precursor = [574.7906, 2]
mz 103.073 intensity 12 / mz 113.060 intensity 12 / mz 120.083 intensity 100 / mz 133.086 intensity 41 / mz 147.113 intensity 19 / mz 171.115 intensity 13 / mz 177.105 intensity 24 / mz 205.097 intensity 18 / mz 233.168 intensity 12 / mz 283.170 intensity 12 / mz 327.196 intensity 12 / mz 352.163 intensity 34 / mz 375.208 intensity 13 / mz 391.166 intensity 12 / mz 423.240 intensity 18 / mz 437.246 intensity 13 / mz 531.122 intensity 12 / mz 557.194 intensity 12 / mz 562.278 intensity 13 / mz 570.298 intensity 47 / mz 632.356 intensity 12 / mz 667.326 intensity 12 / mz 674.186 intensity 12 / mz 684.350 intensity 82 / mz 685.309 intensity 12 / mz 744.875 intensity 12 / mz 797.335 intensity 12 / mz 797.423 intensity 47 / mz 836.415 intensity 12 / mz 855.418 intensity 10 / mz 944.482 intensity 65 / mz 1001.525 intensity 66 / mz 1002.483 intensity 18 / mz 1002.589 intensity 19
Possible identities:
1. FGFLNFEFK: 99%
Calculated monoisotopic mass: 1147.5702 Da; Mass error: -3.1 ppm; Share of listed intensity explained: 55%; Bonds covered: 6 of 8; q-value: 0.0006; Observed mass: 1147.567 Da; Stretches of unproven order: L4-N5, F6-E7
Peak identities:
| m/z | ion |
|---|---|
| 120.08 | imm. F |
| 1001.53 | y8 |
| 944.48 | y7 |
| 570.30 | y4 |
| 797.42 | y6 |
| 352.16 | b3 |
| 177.11 | a2 |
| 147.11 | y1 |
| 205.10 | b2 |
| 1002.48 | b8 |
| 391.17 | int NFE |
| 855.42 | b7 |

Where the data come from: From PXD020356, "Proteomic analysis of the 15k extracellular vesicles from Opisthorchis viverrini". The biological material was derived from Opisthorchis viverrini. The study characterises the proteome of the larger extracellular vesicles (microvesicles pelleting at 15,000 g) released by the liver fluke Opisthorchis viverrini. Vesicles were split into surface-exposed peptides, luminal cargo and membrane-associated proteins, and each fraction was analysed by LC-MS/MS. Experimental condition: material: extracellular vesicles pelleting at 15,000 g (microvesicles); extract: EV cargo (luminal) proteins. Peptides were generated by digestion with trypsin. Acquisition was done on TripleTOF 6600.